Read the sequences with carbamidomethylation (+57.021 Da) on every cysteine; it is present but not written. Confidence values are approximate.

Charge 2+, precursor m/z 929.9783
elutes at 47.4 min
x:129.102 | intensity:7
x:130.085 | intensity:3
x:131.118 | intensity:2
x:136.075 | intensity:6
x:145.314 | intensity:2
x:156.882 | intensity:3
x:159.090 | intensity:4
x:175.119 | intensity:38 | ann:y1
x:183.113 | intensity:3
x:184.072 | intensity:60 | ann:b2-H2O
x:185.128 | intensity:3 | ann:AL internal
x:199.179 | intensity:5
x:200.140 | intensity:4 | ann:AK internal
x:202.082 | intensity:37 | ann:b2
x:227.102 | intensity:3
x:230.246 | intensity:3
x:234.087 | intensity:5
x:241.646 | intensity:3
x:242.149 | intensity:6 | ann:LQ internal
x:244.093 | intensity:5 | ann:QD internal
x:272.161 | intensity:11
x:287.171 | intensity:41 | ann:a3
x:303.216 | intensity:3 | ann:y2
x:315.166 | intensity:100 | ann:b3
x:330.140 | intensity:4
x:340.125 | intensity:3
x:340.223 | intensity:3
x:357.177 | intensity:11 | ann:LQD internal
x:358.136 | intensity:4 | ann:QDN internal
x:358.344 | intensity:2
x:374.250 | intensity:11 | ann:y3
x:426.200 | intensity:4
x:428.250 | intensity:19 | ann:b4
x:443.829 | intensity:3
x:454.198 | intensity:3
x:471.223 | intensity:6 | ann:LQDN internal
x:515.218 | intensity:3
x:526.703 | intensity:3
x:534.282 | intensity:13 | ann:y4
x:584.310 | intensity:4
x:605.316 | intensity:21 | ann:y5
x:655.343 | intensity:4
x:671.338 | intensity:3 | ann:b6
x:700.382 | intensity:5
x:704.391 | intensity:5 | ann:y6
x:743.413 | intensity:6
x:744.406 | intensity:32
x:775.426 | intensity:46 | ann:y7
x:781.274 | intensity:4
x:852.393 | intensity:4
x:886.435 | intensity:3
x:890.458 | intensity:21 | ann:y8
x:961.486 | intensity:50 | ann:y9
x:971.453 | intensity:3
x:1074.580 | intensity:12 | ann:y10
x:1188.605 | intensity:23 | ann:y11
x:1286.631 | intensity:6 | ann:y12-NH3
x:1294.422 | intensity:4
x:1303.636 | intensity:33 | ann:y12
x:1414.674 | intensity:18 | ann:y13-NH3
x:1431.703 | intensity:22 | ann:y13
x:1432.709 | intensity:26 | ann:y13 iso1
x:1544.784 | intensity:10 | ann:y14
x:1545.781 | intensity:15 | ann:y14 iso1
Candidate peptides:
1. [Carbamyl]-SALLQDNIADAVACAKR (0.99)
Chemical formula: C76H131N25O27S; Theoretical neutral mass: 1857.9367 Da; Bond coverage: 15 of 16; Measured neutral mass: 1857.942 Da; Order taken from the database: S1-A2

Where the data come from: The sample was sourced from Homo sapiens. Sample details: material: lung tissue; clinical group: lung squamous cell carcinoma tumor; method: label-free LC-MS/MS, Q Exactive, basic reversed-phase fractionation; fraction: bRPLC fraction 11. Which fragmentation method? HCD.